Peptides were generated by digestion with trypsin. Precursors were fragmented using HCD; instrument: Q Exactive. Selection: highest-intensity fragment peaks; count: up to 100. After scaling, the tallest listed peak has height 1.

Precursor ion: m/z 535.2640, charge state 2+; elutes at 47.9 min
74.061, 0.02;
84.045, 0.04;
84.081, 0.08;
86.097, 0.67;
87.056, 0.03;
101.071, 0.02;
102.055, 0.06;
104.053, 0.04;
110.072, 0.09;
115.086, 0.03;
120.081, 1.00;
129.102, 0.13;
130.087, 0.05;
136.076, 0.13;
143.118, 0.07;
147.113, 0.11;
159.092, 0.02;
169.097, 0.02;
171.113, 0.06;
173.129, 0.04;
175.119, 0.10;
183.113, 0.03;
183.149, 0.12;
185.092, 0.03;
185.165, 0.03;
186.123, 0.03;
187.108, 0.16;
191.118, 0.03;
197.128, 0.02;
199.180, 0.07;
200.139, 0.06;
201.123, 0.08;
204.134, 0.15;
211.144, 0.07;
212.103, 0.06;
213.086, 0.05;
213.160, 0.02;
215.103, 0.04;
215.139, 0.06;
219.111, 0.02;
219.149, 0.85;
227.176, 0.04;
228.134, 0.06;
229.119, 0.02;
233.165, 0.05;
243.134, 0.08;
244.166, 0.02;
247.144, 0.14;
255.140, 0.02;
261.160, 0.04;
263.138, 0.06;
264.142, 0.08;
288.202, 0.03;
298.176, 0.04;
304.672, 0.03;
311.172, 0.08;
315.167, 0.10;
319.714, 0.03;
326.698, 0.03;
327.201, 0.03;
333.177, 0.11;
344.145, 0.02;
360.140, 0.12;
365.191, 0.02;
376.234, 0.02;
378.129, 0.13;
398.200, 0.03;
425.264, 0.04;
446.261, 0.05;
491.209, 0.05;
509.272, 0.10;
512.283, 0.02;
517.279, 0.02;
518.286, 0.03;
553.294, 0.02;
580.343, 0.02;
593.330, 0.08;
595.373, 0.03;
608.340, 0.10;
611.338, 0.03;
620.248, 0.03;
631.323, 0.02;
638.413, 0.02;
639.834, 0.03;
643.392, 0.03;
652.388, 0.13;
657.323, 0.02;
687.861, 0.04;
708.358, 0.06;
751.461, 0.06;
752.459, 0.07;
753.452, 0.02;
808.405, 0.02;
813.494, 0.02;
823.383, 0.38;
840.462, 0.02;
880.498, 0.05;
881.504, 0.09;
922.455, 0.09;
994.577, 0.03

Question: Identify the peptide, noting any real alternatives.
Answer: FVDDFLEGK
Reliability: very strong, 99%

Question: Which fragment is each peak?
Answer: 120.08 is imm(F); 219.15 is a2; 86.10 is imm(L/I); 823.38 is y7; 187.11 is y2-NH3; 204.13 is y2; 247.14 is b2; 378.13 is DDF internal; 129.10 is y1-H2O; 333.18 is y3; 147.11 is y1; 315.17 is y3-H2O; 922.46 is y8; 84.08 is imm(K-NH3); 593.33 is y5; 243.13 is LE internal; 708.36 is y6; 102.06 is imm(E); 215.14 is LE-CO internal; 233.17 is FL-CO internal; 446.26 is y4; 130.09 is y1-NH3; 215.10 is VD internal; 261.16 is FL internal; 84.05 is imm(E-H2O); 186.12 is y2-H2O

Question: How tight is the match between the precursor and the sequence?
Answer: Expected m/z 535.2637; deviation +0.6 ppm.